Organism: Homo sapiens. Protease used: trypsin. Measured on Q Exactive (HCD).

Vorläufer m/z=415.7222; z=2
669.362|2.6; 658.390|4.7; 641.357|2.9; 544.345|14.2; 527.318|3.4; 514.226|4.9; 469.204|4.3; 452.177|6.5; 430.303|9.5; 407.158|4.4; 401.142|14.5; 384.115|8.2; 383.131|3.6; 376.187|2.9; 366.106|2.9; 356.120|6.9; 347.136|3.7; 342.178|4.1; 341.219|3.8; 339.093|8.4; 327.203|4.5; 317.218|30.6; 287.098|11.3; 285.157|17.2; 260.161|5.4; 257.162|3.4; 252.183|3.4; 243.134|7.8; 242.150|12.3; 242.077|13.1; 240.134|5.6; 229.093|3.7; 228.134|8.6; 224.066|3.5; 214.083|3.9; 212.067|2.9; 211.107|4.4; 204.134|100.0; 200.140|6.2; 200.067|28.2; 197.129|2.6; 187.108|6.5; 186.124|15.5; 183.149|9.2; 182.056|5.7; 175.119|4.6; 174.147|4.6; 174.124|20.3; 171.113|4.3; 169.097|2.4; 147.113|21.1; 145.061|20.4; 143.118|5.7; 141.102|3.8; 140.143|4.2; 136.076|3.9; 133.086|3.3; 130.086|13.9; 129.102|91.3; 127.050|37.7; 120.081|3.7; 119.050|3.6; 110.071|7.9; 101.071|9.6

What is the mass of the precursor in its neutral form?
The calculation (m/z − 1.00728) × 2 returns 829.430 Da.

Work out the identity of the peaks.
y2 (204.134); y1-H2O (129.102); y3 (317.218); y1 (147.113); a1 (145.061); y2-H2O (186.124); b3 (401.142); y5 (544.345); y1-NH3 (130.086); b2 (287.098); y4 (430.303); b3-NH3 (384.115); y2-NH3 (187.108); b4 (514.226); y6 (658.390); internal NNL (342.178); internal NLL (341.219); b3-H2O (383.131); y5-NH3 (527.318); y6-NH3 (641.357)

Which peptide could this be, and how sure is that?
[Carbamidomethyl]-DNNLLGK
Est. probability: 0.85

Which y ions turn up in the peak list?
y1, y2, y3, y4, y5 and y6.